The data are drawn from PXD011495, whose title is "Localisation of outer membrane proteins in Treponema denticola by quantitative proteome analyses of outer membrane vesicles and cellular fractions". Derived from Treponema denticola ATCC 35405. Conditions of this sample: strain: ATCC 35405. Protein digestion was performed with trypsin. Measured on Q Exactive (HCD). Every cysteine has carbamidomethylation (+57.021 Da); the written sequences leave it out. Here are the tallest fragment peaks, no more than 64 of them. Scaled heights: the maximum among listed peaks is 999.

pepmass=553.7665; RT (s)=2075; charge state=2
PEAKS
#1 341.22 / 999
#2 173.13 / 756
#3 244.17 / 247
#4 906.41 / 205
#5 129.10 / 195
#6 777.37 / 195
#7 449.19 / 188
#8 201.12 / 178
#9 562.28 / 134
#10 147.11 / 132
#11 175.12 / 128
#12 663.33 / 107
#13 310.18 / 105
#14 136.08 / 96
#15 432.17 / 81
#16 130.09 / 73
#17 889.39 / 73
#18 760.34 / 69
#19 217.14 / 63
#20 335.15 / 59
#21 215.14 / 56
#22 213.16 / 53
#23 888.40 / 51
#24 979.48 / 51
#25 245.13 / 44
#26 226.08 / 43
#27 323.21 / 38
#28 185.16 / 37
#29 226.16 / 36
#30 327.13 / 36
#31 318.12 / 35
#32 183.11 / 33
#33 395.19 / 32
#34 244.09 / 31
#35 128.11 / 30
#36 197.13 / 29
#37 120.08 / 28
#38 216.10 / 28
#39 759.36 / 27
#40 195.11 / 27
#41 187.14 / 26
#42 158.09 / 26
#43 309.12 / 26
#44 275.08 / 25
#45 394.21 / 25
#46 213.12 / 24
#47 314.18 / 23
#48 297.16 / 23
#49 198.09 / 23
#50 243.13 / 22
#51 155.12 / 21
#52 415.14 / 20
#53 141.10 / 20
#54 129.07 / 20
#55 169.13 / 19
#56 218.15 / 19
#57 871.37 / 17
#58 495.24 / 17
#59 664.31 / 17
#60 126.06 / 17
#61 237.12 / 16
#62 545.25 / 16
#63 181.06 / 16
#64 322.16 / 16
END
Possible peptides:
1. SLENTINCR 0.99
Modifications: only the fixed ones
Intensity explained: 49%
Bonds covered: 7 of 8
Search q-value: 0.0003
Residues the ladder does not order: S1-L2
Annotation: 158.09 y1-NH3+; 173.13 a2+; 175.12 y1+; 183.11 b2-H2O+; 187.14 int. TI-CO; 197.13 int. TI-H2O; 198.09 int. NT-H2O; 201.12 b2+; 215.14 int. TI; 216.10 int. NT; 226.08 int. EN-H2O; 243.13 int. LE; 244.09 int. EN; 275.08 int. NC; 318.12 y2-NH3+; 335.15 y2+; 432.17 y3-NH3+; 449.19 y3+; 562.28 y4+; 663.33 y5+; 759.36 y6-H2O+; 760.34 y6-NH3+; 777.37 y6+; 888.40 y7-H2O+; 889.39 y7-NH3+; 906.41 y7+